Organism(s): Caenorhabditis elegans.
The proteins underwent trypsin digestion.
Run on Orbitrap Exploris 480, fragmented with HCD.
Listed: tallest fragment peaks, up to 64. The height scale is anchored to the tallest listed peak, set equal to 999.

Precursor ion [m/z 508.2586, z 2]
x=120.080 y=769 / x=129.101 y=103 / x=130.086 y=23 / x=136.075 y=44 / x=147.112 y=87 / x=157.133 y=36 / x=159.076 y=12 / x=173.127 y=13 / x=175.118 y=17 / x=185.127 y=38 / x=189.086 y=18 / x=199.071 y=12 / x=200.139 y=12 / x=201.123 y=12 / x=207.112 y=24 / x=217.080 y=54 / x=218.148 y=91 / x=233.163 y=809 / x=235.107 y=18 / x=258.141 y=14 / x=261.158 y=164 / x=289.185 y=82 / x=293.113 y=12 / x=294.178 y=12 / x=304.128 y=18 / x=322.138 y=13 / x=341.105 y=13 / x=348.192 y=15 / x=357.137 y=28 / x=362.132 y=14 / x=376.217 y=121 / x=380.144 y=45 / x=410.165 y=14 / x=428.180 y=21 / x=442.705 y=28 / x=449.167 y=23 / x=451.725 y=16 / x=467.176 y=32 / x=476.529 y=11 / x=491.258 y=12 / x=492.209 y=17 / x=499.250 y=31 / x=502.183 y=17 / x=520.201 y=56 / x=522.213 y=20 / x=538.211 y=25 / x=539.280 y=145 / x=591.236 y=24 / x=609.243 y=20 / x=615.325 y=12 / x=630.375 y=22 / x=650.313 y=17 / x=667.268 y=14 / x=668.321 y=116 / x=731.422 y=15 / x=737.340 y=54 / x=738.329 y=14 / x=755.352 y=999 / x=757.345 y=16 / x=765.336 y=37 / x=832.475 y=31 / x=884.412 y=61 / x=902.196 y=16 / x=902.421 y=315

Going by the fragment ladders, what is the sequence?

The precursor is at m/z 508.2586, its charge is 2+, and its neutral mass is 1014.503 Da.

y ladder, read from the C-terminal end, beginning with water plus a proton (19.018):
y1 147.112: +128.094 = K
y2 218.148: +71.036 = A
y3 289.185: +71.037 = A
y4 376.217: +87.032 = S
y5 539.280: +163.063 = Y
y6 668.321: +129.041 = E
y7 755.352: +87.031 = S
y8 902.421: +147.069 = F
Last y ion to whole peptide (MH+): 113.09 = L/I

b ladder, starting at 1.007 for a proton, read from the N-terminus:
b2 261.158: +260.151 = a mass that would fit F + L/I
b3 348.192: +87.034 = S

The match is the peptide LFSEYSAAK. Its calculated mass is 1014.502 Da. The mass differences alone cannot distinguish L from I.

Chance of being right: 0.99
Identified fragments: 147.112 y1; 218.148 y2; 289.185 y3; 376.217 y4; 539.280 y5; 668.321 y6; 755.352 y7; 902.421 y8; 261.158 b2; 348.192 b3; 129.101 y1-H2O; 130.086 y1-NH3; 200.139 y2-H2O; 201.123 y2-NH3; 650.313 y6-H2O; 737.340 y7-H2O; 738.329 y7-NH3; 884.412 y8-H2O; 442.705 y8-H2O^2+; 233.163 a2; 499.250 precursor-H2O^2+; 159.076 SA internal; 189.086 SE-CO internal; 199.071 SE-H2O internal; 207.112 FS-CO internal; 217.080 SE internal; 235.107 FS internal; 293.113 EY internal; 304.128 YSA-H2O internal; 322.138 YSA internal; 362.132 SEY-H2O internal; 380.144 SEY internal; 467.176 SEYS internal; 120.080 immonium F; 136.075 immonium Y